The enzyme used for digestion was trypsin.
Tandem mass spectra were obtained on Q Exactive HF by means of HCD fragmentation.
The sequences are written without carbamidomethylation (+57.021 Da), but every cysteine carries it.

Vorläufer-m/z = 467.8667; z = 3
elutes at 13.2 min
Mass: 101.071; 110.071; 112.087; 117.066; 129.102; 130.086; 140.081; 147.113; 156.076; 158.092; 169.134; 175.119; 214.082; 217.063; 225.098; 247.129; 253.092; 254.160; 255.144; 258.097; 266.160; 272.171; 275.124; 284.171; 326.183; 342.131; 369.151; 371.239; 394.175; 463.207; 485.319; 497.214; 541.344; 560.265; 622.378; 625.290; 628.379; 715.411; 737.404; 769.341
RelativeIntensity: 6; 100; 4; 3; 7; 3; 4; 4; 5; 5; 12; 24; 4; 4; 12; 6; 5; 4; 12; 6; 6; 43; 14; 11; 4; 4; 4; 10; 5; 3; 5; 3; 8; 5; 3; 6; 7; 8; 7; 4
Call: M(ox)NFSHGSPEDHK
Reliability: 90%
Alternative assignments: none
Mods: oxidation on M1; Formula: C58H84N18O21S; Precursor mass error: +0.3 ppm; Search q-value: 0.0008; Neutral mass: 1400.578 Da; Order not fixed by the main ion series: M1-F3, S4-H5, G6-S7, P8-D10
Peaks accounted for: 110.07 [imm H]; 129.10 [y1-H2O]; 130.09 [y1-NH3]; 147.11 [y1]; 266.16 [y2-H2O]; 284.17 [y2]; 369.15 [int(SHGS)]; 497.21 [y9^2+]; 625.29 [y5]; 769.34 [y7]